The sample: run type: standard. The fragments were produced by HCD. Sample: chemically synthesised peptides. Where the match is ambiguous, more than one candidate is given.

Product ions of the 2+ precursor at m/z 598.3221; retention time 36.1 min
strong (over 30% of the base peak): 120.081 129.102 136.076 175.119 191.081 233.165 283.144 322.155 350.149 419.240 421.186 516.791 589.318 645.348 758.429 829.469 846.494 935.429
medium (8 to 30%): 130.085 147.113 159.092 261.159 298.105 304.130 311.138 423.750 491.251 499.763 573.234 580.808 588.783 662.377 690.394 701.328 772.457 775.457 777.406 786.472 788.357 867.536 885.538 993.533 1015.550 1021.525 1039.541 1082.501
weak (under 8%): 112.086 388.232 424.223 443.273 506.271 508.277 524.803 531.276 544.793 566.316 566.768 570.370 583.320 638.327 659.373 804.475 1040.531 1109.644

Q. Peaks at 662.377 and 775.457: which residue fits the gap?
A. Difference 113.080, in line with leucine or isoleucine (L/I) (residue mass 113.084).

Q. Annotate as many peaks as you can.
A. 829.469 y7-NH3, 350.149 b2, 322.155 a2, 175.119 y1, 136.076 imm(Y), 516.791 y8^2, 120.081 imm(F), 589.318 prec-H2O^2, 645.348 y5-NH3, 758.429 y6-NH3, 419.240 y3, 846.494 y7, 421.186 b3, 993.533 a8, 1021.525 b8, 777.406 b6, 1015.550 y8-NH3, 159.092 imm(W), 423.750 y7^2, 662.377 y5, 775.457 y6, 388.232 y6^2, 112.086 imm(R-NH3), 508.277 y8-NH3^2

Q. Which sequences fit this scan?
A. YWAISRPFR
Reliability: 99%

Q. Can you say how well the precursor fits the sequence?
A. Compared with the calculated m/z (598.3222), the error amounts to -0.1 ppm.

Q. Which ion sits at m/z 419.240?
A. m/z 419.240 is assigned as y3, that is, the last 3 residues (PFR), charge 1+.